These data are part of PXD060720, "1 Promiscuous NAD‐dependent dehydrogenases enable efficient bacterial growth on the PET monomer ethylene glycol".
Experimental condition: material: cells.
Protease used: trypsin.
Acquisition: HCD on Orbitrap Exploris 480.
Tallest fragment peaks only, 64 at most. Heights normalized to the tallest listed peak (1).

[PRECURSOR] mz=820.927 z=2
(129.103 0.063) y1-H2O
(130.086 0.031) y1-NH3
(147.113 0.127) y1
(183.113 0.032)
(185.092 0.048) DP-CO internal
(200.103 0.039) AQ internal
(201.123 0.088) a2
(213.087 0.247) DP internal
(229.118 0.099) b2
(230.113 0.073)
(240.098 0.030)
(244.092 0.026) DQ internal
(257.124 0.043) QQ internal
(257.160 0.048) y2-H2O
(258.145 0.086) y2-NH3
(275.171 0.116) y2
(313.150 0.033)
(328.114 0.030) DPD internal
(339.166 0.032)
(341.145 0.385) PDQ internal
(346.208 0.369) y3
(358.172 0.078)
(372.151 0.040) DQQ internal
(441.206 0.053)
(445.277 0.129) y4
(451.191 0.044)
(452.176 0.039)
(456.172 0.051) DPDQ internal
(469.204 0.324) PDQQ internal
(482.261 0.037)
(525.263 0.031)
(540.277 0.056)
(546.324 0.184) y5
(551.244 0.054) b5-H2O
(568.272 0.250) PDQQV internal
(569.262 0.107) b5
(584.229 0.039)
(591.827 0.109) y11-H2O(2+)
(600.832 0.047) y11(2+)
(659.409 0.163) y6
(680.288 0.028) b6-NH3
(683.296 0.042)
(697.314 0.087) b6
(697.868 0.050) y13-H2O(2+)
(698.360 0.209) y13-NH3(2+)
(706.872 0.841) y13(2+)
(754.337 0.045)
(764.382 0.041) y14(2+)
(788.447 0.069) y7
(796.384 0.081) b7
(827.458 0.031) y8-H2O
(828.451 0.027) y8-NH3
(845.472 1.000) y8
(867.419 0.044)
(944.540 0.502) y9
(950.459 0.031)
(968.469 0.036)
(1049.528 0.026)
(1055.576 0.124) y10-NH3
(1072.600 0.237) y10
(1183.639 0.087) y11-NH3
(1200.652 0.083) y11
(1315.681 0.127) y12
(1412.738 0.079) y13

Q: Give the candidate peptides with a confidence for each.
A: LDPDQQVGELTVAQK
Confidence: very strong, 99%

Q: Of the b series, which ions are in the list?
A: b2, b5, b6 and b7.

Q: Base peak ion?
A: The identity of the m/z 845.472 peak is y8: the last 8 residues (GELTVAQK), charge 1+.

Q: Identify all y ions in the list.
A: y1, y2, y3, y4, y5, y6, y7, y8, y9, y10, y11, y12, y13 and y14.